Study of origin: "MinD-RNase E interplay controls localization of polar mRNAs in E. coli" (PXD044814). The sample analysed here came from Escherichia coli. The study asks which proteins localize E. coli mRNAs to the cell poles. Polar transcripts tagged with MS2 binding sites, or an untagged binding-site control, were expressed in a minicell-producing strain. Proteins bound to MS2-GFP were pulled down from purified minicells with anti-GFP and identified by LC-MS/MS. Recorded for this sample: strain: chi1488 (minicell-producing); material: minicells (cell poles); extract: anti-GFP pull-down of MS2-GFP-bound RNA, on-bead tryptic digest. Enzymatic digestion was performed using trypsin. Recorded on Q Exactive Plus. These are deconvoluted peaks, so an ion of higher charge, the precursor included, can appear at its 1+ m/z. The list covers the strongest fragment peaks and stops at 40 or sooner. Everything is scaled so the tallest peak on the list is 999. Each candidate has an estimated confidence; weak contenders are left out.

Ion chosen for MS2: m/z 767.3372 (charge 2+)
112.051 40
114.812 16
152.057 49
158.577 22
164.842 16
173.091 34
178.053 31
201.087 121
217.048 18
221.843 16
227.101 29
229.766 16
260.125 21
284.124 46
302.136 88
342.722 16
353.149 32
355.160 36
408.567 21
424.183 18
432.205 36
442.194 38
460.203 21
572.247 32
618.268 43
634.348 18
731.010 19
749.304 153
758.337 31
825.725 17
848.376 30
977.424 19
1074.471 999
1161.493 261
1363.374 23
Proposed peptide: AETASPEVMADC(cam)PR
Probability: 99%
PTMs: carbamidomethylation on C12; Formula: C61H100N18O24S2; Calculated monoisotopic mass: 1532.6599 Da; Matched intensity: 84%; Cleavages seen: 9 of 13; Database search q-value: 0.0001; Taxon: Escherichia coli; Precursor neutral mass: 1532.660 Da; Residues the ladder does not order: A1-E2, A10-D11, C12-R14
Identified fragments: 432.205 is y3+, 618.268 is y5+, 749.304 is y6+, 848.376 is y7+, 977.424 is y8+, 1074.471 is y9+, 1161.493 is y10+, 201.087 is b2+, 302.136 is b3+, 460.203 is b5+, 572.247 is y10-H2O++, 284.124 is b3-H2O+, 355.160 is b4-H2O+, 442.194 is b5-H2O+, 173.091 is a2+, 758.337 is prec-H2O++, 227.101 is internal PE, 260.125 is internal TAS